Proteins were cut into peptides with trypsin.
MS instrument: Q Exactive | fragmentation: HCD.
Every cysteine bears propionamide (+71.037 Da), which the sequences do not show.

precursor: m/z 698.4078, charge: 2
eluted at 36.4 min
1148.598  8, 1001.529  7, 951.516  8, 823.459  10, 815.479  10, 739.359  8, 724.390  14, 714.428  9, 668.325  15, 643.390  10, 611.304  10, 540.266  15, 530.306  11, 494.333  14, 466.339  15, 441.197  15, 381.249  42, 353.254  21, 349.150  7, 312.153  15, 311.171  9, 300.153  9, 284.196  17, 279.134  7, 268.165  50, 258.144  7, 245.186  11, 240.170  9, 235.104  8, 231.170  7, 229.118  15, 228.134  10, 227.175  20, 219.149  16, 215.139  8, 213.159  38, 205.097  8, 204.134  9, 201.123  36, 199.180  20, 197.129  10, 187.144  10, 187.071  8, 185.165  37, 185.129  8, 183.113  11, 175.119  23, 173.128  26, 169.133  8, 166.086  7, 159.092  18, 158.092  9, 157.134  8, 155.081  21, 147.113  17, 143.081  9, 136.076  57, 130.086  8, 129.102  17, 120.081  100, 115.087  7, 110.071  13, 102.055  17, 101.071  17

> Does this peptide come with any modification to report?
No reportable modification.

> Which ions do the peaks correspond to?
y(2) +IL at 245.186; b(2) +VI at 213.159; b(3) +A at 284.196; b(4) +P at 381.249; b(7) +VDE at 724.390; b(8) +V at 823.459; b(9) +Q at 951.516; y(2)-H2O at 227.175; a(2) at 185.165; a(4) at 353.254; immonium Q at 101.071; immonium E at 102.055

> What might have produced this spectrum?
VIAPVDEVQISIL
Probability: 99%

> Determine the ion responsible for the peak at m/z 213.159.
The peak at m/z 213.159 belongs to b(2), i.e. the first 2 residues (VI), charge 1+.